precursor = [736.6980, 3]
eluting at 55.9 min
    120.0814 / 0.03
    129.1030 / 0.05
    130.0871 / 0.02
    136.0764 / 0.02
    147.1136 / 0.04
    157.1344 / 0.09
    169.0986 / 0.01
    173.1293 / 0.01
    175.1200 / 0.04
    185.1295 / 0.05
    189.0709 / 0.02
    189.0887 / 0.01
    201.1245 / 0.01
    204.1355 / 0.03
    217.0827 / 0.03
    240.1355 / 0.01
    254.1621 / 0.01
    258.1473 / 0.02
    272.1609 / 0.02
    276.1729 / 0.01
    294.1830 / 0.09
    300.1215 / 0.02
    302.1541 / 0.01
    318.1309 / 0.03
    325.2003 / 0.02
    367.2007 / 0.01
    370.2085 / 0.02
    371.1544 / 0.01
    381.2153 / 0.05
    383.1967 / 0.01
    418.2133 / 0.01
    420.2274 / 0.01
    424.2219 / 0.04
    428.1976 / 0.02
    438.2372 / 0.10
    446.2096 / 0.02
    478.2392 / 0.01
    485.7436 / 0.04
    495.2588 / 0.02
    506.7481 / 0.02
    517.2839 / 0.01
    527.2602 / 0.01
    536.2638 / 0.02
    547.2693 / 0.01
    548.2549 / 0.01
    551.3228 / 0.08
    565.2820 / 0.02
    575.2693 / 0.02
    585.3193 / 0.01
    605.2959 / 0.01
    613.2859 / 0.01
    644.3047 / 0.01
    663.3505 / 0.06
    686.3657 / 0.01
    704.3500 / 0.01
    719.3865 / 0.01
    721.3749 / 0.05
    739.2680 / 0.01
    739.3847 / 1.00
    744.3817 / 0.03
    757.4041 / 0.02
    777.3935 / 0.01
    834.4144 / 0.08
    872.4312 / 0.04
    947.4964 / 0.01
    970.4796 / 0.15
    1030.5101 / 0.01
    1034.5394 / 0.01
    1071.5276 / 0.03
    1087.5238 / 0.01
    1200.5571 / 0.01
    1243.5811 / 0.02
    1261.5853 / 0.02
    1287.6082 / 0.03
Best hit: RPAPYTADTGGSSIGNPAAGYGK
Confidence: 0.99
Alternative assignments: nothing close
PTMs: none
Elemental formula: C95H146N28O33
Calculated monoisotopic mass: 2207.0607 Da
Precursor mass error: +5.2 ppm
Explained intensity: 24%
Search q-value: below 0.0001
Protein: Mannan endo-1,6-alpha-mannosidase DCW1 (DCW1, Q5AD78)
Position in protein: 392-414
Taxon: Candida albicans
Precursor neutral mass: 2207.072 Da
Order not shown by the fragments: R1-P2, P4-Y5, T9-G10, P17-A18
Identified fragments: 834.4144 [y(9)+]; 663.3505 [y(7)+]; 129.1030 [y(1)-H2O+]; 147.1136 [y(1)+]; 424.2219 [y(4)+]; 872.4312 [b(8)+]; 217.0827 [internal DT]; 204.1355 [y(2)+]; 136.0764 [imm Y]; 495.2588 [y(5)+]; 258.1473 [internal SIG]; 1243.5811 [b(13)-H2O+]; 757.4041 [b(7)+]; 130.0871 [y(1)-NH3+]; 506.7481 [b(10)-H2O++]; 325.2003 [b(3)+]; 1261.5853 [b(13)+]; 686.3657 [b(6)+]; 240.1355 [internal PAA]; 189.0887 [internal DT-CO]; 585.3193 [b(5)+]; 777.3935 [y(8)+]; 1087.5238 [b(11)+]; 201.1245 [internal SI]; 173.1293 [internal SI-CO]; 947.4964 [y(10)+]; 1030.5101 [b(10)+]; 1034.5394 [y(11)+]; 254.1621 [b(2)+]; 169.0986 [internal PA]; 367.2007 [y(3)+]

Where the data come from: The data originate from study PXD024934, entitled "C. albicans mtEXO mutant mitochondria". The biological source of the sample is Candida albicans. Sample details: material: isolated mitochondria; extract: FASP trypsin digest. For digestion, trypsin was used. Fragment spectra were generated by HCD and measured on LTQ Orbitrap Elite.